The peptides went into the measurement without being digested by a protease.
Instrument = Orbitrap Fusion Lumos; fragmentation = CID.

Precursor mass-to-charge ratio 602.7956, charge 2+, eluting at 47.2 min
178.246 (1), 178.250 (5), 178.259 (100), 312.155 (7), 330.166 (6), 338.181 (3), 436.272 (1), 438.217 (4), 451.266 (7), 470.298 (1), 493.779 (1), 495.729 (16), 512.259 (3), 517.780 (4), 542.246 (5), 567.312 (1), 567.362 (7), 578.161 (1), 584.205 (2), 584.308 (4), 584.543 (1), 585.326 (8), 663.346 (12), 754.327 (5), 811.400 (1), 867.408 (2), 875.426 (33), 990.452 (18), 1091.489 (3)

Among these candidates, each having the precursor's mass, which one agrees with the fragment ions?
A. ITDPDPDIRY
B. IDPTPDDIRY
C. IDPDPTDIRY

Best fit: A

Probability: 0.99
Fragment matches:
312.155 → b3-H2O
330.166 → b3
338.181 → y2
438.217 → y7^2
451.266 → y3
495.729 → y8^2
512.259 → b9^2
542.246 → b5
663.346 → y5
754.327 → b7
867.408 → b8
875.426 → y7
990.452 → y8